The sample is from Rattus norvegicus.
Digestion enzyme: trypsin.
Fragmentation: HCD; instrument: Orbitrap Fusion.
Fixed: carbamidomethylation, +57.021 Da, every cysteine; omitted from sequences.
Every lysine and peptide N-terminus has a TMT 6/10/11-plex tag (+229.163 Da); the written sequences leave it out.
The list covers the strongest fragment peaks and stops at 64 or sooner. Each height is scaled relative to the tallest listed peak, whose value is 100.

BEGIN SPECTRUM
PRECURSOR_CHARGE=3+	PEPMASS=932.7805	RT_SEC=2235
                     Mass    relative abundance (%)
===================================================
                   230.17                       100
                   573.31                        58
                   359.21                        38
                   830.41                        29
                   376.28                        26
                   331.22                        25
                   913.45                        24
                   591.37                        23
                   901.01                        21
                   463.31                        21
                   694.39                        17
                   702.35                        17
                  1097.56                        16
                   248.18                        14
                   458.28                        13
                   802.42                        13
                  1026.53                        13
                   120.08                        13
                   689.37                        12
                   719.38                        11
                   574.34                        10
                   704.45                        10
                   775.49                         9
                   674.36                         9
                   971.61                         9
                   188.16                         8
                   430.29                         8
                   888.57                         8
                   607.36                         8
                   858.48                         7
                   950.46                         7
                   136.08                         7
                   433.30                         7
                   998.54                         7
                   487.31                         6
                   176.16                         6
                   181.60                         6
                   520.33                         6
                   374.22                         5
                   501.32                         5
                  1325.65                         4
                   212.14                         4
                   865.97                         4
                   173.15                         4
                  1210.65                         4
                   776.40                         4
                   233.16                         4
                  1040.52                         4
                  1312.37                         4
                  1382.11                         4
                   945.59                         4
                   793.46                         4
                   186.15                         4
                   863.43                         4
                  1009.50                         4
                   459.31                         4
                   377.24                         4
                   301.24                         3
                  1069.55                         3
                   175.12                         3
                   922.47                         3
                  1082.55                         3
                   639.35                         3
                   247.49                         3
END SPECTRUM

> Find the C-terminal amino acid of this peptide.
Lysine, K.

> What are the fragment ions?
376.28 y1
433.30 y2
520.33 y3
607.36 y4
694.39 y5
793.46 y6
1082.55 y9
374.22 b2
487.31 b3
574.34 b4
689.37 b5
776.40 b6
863.43 b7
950.46 b8
1325.65 b11
459.31 a3
922.47 a8
120.08 F immonium
230.17 whole tag

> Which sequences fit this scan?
{"GSLSDSSSFLDTQCDSSVSSSGK": 0.99}
Apparently also in the isolation window: EVDEQM(ox)LAIQSK/2 at m/z 933.01, with b2 458.28, y2 463.31, b3 573.31, y3 591.37, b4 702.35, y4 704.45, y5 775.49, b5 830.41, y6 888.57